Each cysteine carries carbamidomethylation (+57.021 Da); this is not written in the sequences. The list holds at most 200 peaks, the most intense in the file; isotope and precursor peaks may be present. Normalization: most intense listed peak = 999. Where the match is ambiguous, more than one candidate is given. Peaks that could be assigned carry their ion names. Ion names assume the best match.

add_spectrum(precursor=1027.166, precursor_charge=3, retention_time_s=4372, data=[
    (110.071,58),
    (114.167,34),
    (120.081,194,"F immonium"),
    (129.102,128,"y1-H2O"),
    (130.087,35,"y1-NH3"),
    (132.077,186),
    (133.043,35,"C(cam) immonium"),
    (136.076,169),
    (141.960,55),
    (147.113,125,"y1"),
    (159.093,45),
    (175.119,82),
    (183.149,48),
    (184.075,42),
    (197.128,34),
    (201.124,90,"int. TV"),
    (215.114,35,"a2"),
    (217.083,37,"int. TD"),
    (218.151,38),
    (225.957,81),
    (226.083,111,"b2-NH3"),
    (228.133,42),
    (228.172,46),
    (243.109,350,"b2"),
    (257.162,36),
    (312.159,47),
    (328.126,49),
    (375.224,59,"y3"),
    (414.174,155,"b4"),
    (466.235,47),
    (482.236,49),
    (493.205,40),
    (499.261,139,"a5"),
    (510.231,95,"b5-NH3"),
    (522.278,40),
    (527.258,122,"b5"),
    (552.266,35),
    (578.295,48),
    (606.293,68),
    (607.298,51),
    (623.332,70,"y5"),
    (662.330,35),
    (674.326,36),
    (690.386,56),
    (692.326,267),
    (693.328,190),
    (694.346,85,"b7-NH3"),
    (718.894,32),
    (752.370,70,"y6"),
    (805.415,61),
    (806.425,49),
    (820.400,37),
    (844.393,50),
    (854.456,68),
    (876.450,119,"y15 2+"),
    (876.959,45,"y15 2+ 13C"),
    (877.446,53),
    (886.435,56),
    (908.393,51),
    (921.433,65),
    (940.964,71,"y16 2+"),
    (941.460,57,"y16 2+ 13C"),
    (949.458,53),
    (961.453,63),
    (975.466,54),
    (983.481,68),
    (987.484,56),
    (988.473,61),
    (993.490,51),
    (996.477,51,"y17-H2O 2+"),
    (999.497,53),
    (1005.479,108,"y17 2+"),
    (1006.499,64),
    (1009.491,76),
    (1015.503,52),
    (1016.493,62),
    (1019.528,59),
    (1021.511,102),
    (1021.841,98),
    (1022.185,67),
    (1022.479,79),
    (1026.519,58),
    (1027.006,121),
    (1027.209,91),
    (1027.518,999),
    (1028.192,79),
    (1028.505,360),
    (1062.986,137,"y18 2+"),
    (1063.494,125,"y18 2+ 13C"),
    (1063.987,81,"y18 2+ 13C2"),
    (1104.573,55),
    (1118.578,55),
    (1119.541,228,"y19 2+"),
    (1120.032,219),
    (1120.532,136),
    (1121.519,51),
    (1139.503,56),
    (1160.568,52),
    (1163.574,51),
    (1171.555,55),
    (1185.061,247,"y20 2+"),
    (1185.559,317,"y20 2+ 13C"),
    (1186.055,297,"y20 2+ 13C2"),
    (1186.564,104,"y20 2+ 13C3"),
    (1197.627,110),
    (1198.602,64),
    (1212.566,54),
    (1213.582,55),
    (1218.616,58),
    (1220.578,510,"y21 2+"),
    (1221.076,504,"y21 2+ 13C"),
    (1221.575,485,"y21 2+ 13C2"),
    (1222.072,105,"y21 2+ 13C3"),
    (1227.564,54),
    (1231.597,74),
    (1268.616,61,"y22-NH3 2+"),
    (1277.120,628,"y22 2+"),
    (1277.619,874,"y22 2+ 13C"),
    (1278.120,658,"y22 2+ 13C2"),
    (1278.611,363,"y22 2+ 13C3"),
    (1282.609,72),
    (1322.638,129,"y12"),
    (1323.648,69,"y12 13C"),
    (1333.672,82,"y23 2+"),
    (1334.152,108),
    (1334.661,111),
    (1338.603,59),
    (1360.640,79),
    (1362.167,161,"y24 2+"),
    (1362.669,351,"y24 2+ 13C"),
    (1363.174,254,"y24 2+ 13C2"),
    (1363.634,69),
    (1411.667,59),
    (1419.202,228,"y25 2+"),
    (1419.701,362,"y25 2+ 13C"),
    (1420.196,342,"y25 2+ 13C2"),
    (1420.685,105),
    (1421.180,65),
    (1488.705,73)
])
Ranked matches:
#1 NQNGILAMLDEECLRPGTVTDETFLDK, 99%
Modifications: only the fixed ones | Elemental formula: C130H211N35O47S2 | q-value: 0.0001 | Measured neutral mass: 3078.476 Da | Stretches of unproven order: N1-Q2, C13-R15, P16-D21, T23-F24, L25-D26

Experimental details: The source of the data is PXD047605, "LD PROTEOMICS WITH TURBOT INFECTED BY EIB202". The sample under study is from Scophthalmus maximus. The proteins underwent trypsin digestion. The spectra come from Q Exactive HF, and fragmentation was by HCD.